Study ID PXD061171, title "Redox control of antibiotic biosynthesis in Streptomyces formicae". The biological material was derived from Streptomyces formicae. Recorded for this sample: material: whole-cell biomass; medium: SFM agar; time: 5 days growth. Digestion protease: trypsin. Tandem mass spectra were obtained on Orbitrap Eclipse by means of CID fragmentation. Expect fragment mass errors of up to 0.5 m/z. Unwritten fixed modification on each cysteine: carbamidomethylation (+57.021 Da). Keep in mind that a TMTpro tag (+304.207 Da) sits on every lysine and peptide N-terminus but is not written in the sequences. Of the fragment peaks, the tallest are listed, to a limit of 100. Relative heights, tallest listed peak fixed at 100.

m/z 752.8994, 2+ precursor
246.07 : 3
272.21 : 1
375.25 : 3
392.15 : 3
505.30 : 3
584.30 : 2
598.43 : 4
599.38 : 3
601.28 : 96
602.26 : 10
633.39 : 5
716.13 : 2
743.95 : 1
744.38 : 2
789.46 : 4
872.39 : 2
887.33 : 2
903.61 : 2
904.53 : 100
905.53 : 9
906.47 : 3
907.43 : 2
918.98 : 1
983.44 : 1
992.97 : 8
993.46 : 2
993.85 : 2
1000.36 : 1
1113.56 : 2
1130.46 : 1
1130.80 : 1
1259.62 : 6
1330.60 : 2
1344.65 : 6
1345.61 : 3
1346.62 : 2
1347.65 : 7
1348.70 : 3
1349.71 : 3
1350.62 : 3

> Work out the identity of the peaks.
y2 +AR (246.07) | y3 +E (375.25) | y5 +PE (601.28) | y8 +GVD (872.39) | b1 +S (392.15) | b2 +I (505.30) | b3 +Q (633.39) | b5 +GV (789.46) | b6 +D (904.53) | b9 +PEE (1259.62) | b10 +A (1330.60) | y5 M+1 (602.26) | b6 M+1 (905.53)

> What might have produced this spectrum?
SIQGVDPEEAR (99%)

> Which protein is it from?
RND multidrug efflux transporter, Acriflavin resistance protein (KY5_2148c, A0A291Q6M6), residues 499 to 509.